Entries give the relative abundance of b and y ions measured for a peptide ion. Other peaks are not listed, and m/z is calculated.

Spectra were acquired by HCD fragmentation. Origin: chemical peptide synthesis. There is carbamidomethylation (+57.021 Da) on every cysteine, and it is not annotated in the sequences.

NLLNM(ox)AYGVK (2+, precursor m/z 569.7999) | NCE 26
147.113: 0.080 "y1"
228.134: 0.490 "b2"
246.181: 0.010 "y2"
303.203: 0.100 "y3"
341.218: 0.240 "b3"
399.694: 0.030 "y7(2+)"
455.261: 0.020 "b4"
456.236: 0.140 "y8(2+)"
466.266: 0.070 "y4"
512.778: 0.100 "y9(2+)"
537.303: 0.080 "y5"
602.297: 0.020 "b5"
684.339: 0.120 "y6"
798.381: 0.800 "y7"
836.397: 0.010 "b7"
911.466: 1.000 "y8"
992.487: 0.020 "b9"
1024.550: 0.020 "y9"

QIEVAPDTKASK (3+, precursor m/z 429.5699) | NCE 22
147.113: 0.010 "y1"
242.150: 0.130 "b2"
267.666: 0.440 "y5(2+)"
305.182: 0.030 "y3"
371.193: 0.010 "b3"
373.706: 0.750 "y7(2+)"
409.224: 1.000 "y8(2+)"
433.277: 0.010 "y4"
458.759: 0.280 "y9(2+)"
470.261: 0.030 "b4"
523.280: 0.710 "y10(2+)"
534.325: 0.040 "y5"
541.298: 0.030 "b5"
570.798: 0.030 "b11(2+)"
579.822: 0.040 "y11(2+)"
649.352: 0.050 "y6"
746.404: 0.270 "y7"
817.441: 0.060 "y8"

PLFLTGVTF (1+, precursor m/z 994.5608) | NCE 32
166.086: 0.050 "y1"
211.144: 0.710 "b2"
267.134: 0.140 "y2"
358.213: 1.000 "b3"
471.297: 0.240 "b4"
524.271: 0.030 "y5"
572.344: 0.110 "b5"
629.366: 0.250 "b6"
728.434: 0.100 "b7"
829.482: 0.040 "b8"

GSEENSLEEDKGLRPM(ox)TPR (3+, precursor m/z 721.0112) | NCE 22
536.308: 1.000 "y9(2+)"
722.864: 1.000 "y12(2+)"
822.922: 1.000 "y14(2+)"
879.944: 1.000 "y15(2+)"

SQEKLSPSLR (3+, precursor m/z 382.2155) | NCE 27
175.119: 0.150 "y1"
216.098: 0.190 "b2"
236.648: 0.480 "y4(2+)"
280.164: 0.060 "y5(2+)"
288.203: 0.100 "y2"
337.179: 0.040 "b6(2+)"
345.140: 0.060 "b3"
375.235: 0.410 "y3"
400.753: 0.060 "y7(2+)"
465.274: 0.040 "y8(2+)"
472.288: 1.000 "y4"
529.304: 0.020 "y9(2+)"
559.320: 0.380 "y5"
586.320: 0.080 "b5"
672.404: 0.230 "y6"
800.499: 0.010 "y7"